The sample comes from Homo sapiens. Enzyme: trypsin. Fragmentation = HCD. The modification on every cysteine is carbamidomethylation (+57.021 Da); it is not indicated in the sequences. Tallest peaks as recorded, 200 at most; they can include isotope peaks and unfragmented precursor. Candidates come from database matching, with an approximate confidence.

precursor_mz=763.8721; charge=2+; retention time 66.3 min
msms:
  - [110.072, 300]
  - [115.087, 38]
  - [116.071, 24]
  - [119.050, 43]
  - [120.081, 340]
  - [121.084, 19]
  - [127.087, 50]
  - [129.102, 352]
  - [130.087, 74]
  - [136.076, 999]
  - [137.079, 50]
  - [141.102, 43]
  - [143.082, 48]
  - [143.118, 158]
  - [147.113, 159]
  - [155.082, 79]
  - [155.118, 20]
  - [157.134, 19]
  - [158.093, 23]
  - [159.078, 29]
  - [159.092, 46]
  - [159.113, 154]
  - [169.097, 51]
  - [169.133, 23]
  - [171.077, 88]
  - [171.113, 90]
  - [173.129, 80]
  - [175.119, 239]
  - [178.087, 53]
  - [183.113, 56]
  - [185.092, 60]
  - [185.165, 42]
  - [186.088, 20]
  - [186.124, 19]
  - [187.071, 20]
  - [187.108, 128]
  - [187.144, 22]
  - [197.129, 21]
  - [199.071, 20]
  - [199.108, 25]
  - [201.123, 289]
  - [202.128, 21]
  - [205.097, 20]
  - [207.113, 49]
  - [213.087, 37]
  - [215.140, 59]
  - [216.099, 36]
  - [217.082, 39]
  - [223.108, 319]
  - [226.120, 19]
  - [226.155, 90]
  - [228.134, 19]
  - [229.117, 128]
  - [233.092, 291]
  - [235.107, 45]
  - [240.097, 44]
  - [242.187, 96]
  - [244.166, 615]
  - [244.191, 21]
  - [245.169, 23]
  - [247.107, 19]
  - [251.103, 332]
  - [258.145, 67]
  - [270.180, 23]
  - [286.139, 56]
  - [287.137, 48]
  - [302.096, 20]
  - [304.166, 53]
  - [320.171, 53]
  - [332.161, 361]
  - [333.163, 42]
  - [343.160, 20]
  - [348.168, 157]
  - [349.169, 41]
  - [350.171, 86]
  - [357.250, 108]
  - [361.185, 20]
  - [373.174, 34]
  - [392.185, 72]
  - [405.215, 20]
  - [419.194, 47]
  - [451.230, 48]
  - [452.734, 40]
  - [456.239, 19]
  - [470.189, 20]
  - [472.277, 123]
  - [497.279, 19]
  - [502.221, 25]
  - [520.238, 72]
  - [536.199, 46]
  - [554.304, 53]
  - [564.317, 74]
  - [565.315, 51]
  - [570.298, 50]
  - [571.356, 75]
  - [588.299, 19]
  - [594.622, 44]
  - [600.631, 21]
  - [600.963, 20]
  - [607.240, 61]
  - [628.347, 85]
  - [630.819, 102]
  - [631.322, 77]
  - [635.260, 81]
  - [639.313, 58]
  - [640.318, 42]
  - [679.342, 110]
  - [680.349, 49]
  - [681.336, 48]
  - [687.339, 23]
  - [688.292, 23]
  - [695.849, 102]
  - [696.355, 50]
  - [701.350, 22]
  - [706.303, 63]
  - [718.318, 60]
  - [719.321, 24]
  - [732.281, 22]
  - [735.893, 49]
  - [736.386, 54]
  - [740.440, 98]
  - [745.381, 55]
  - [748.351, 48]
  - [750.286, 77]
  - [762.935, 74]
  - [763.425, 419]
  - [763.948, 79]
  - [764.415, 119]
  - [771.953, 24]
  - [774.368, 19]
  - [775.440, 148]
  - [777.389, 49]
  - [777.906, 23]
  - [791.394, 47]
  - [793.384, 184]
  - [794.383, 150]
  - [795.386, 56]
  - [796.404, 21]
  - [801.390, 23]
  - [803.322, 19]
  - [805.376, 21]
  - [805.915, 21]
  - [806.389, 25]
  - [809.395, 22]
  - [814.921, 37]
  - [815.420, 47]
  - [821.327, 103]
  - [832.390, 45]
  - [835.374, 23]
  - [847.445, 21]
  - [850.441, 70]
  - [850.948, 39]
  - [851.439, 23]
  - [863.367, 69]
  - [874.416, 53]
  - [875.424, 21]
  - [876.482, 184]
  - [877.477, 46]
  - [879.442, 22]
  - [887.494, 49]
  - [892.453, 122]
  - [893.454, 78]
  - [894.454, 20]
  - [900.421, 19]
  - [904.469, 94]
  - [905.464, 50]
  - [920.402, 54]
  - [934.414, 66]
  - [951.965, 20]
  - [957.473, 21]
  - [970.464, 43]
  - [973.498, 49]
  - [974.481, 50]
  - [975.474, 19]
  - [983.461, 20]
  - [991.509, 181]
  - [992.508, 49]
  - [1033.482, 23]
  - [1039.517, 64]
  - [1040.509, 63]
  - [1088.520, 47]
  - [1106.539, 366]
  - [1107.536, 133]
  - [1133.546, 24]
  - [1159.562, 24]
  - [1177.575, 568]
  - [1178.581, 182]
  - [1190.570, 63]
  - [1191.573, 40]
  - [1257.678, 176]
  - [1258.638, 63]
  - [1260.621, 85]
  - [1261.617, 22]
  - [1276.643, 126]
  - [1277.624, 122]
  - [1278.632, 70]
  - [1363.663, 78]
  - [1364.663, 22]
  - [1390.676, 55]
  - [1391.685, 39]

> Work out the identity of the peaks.
120.081 Imm-F, 121.084 Imm-F isotope, 129.102 y1-H2O, 130.087 y1-NH3, 136.076 Imm-Y, 137.079 Imm-Y isotope, 143.118 internal-VA-CO, 147.113 y1, 159.078 internal-TG, 159.113 internal-SV-CO, 169.097 internal-SV-H2O, 171.113 internal-VA, 187.071 internal-AN(deam), 187.108 internal-SV, 199.071 internal-DT-H2O, 201.123 internal-DI-CO, 202.128 internal-DI-CO isotope, 205.097 internal-GF, 217.082 internal-DT, 223.108 a2, 226.155 y2-H2O, 229.117 internal-DI, 233.092 b2-H2O, 244.166 y2, 245.169 y2 isotope, 251.103 b2, 258.145 internal-SVA, 286.139 internal-VAN(deam), 302.096 internal-AN(deam)D, 304.166 internal-GFV, 332.161 b3-H2O, 333.163 b3-H2O isotope, 350.171 b3, 357.250 y3, 373.174 internal-SVAN(deam), 405.215 internal-TGFV, 419.194 internal-GFVD, 472.277 y4, 775.440 y7, 876.482 y8, 973.498 y9-H2O, 974.481 y9-NH3, 991.509 y9, 992.508 y9 isotope, 1088.520 y10-H2O, 1106.539 y10, 1107.536 y10 isotope, 1159.562 y11-H2O, 1177.575 y11, 1178.581 y11 isotope, 1258.638 y12-H2O, 1276.643 y12, 1363.663 y13, 1364.663 y13 isotope

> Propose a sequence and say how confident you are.
YSVAN(deam)DTGFVDIPK (secure)

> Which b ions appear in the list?
b2 and b3.

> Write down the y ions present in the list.
y1, y2, y3, y4, y7, y8, y9, y10, y11, y12 and y13.

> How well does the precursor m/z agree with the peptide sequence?
The theoretical value, m/z 763.8723, yields a relative error of -0.3 ppm.